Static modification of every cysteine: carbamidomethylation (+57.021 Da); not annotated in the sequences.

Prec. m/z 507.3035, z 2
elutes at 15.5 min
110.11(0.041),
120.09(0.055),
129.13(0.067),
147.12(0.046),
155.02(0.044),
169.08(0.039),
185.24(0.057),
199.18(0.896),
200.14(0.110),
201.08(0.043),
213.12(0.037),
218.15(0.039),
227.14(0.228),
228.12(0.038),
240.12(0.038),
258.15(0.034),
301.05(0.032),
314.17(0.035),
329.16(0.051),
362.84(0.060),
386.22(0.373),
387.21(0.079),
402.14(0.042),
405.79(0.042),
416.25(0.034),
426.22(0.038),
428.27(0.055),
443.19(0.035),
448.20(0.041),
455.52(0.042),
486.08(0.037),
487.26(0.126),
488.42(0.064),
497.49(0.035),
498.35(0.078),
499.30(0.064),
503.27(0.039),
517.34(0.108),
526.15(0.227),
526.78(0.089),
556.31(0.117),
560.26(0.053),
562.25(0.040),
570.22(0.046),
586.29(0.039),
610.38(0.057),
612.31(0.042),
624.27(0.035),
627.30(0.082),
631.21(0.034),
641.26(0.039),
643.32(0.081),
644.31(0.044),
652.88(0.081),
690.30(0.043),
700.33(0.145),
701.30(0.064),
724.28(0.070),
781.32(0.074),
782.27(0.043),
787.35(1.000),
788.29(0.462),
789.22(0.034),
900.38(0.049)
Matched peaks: 199.18 -> a2; 227.14 -> b2; 314.17 -> b3; 387.21 -> y3; 443.19 -> b4; 556.31 -> b5; 627.30 -> b6; 700.33 -> y6; 701.30 -> y6 isotope; 787.35 -> y7; 788.29 -> y7 isotope
Leading candidate: [Acetyl]-ALSELALVR
Posterior probability: 65%
Runners-up: LIVQIDNAK [10%]; other [25%]
Neutral mass: 1012.592 Da

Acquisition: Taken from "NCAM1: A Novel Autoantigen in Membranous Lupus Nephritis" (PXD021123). Origin (species): Homo sapiens. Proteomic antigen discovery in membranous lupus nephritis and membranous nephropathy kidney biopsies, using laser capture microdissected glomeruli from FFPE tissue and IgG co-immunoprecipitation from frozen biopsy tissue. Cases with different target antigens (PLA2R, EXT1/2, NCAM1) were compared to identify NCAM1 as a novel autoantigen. Conditions of this sample: material: frozen kidney biopsy tissue; extract: IgG co-immunoprecipitation (protein G beads). Cleavage enzyme: trypsin. The spectra were recorded on Orbitrap Fusion Lumos. Fragment masses are of low resolution, good to about 0.5 m/z.